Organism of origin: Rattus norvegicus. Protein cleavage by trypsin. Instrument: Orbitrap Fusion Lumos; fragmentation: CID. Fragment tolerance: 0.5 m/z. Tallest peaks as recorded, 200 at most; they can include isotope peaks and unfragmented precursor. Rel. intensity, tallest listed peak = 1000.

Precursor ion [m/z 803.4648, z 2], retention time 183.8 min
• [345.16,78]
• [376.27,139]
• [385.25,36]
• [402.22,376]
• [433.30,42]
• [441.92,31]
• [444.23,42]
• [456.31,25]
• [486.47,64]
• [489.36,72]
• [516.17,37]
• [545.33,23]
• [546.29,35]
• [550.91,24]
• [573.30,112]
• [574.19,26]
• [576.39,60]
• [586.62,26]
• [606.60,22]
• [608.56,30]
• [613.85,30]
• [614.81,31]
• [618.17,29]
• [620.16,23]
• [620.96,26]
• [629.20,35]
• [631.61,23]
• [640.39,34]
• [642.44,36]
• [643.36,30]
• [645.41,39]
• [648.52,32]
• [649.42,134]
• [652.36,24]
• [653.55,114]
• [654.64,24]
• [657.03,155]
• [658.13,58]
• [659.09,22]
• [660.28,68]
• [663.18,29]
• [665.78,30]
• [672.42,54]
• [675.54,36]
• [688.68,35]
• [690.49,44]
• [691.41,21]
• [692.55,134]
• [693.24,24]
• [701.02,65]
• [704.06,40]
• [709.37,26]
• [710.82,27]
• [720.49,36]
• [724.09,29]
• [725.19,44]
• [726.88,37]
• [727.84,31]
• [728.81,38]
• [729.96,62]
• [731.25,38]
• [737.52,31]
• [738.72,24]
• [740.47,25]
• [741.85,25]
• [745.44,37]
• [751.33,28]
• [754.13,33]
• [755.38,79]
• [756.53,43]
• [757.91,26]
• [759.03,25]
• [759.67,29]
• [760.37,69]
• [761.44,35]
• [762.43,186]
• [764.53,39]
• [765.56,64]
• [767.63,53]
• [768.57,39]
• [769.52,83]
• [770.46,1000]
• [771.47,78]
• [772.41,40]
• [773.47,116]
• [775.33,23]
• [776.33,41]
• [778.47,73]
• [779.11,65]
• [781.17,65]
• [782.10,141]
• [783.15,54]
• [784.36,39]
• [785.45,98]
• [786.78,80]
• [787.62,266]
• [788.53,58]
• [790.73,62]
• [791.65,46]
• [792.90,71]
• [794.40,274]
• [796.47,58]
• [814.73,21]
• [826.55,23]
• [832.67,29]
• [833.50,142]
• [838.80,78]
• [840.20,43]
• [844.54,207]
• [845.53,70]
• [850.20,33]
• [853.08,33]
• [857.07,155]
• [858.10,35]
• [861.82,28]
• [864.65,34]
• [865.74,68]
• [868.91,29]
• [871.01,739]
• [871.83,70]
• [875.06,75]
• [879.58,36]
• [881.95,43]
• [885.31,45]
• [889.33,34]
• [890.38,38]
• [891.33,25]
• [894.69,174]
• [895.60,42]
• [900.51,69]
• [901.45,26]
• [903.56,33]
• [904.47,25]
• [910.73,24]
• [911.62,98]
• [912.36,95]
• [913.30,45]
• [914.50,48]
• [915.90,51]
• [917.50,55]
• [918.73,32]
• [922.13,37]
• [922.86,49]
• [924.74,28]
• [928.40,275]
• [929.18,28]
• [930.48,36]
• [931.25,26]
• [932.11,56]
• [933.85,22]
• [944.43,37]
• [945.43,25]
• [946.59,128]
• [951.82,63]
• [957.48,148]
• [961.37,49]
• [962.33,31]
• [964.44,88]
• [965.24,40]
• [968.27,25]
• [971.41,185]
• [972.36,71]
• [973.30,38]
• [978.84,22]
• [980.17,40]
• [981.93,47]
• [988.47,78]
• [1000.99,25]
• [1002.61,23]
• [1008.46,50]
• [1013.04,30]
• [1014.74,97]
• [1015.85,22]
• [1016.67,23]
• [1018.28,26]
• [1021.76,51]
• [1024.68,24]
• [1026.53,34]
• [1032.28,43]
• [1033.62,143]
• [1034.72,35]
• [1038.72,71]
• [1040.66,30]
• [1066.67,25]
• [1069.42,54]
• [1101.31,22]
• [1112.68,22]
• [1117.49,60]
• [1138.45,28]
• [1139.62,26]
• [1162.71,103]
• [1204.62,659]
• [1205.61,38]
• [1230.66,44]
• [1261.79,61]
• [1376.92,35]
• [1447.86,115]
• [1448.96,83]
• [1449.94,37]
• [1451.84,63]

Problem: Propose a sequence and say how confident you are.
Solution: (+229.16)-DVESLALC(+57.02)LK(+229.16)
Probability: 99%

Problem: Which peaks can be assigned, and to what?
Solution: y1 376.27, y2 489.36, y3 649.42, y4 762.43, y5 833.50, y6 946.59, y7 1033.62, y8 1162.71, b1 345.16, b2 444.23, b3 573.30, b4 660.28, b5 773.47, b6 844.54, b7 957.48, b8 1117.49, b9 1230.66, b5-H2O 755.38, a3 545.33, parent-H2O^2 794.40, b3 M+1 574.19, b5-H2O M+1 756.53, b6 M+1 845.53, y7 M+1 1034.72

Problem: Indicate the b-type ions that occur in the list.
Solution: b1, b2, b3, b4, b5, b6, b7, b8 and b9.

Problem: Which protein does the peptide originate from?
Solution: Fatty-acid amide hydrolase 1 (Faah, P97612), residues 286 to 295.